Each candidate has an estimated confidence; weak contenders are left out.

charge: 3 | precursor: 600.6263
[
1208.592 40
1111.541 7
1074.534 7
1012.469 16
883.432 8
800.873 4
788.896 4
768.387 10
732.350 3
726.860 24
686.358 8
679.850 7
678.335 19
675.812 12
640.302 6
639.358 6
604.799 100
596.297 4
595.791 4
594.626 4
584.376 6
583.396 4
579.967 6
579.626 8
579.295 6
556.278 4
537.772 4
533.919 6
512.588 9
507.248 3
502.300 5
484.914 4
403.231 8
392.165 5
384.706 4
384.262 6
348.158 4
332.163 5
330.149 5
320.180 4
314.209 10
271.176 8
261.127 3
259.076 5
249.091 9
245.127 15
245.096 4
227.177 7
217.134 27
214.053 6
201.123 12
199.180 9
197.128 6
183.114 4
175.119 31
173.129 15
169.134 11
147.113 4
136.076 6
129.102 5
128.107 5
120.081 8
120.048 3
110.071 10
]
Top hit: VTM[Oxidation]PFPVEDEHVLDR [99%]
Calculated mass: 1798.8560 Da | Explained intensity: 71% | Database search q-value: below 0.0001 | Residues whose order the peaks leave open: V1-T2, L13-D14
Peak annotations: y1 +R 175.12, y3 +LD 403.23, y4 +V 502.30, y5 +H 639.36, y5++ 320.18, y6++ +E 384.71, y7 +D 883.43, y8 +E 1012.47, y9 +V 1111.54, y9++ 556.28, y10 +P 1208.59, y10++ 604.80, y11++ +F 678.34, y12++ +P 726.86, y13+++ +M[Oxidation] 533.92, b2 +VT 201.12, b3 +M[Oxidation] 348.16, y10-H2O++ 595.79, b2-H2O 183.11, b3-H2O 330.15, a2 173.13, p-CH4SO+++ 579.30, p-H2O+++ 594.63, int(PV-CO) 169.13, int(PV) 197.13, int(PF-CO) 217.13, int(M[Oxidation]P) 245.10, int(PF) 245.13, int(TM[Oxidation]) 249.09, int(M[Oxidation]PF) 392.17, H immonium 110.07, F immonium 120.08, p-CH4SO+++ isotope 579.63, y10-H2O++ isotope 596.30

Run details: Sample origin: Scophthalmus maximus. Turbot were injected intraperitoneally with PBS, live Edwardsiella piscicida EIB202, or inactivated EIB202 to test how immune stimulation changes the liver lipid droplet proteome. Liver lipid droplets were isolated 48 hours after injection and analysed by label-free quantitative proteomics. Recorded for this sample: material: liver lipid droplets; time: 48 hours post-injection; treatment: PBS injection (control). Proteolytic enzyme: trypsin. Acquisition details: instrument Q Exactive HF, fragmentation HCD.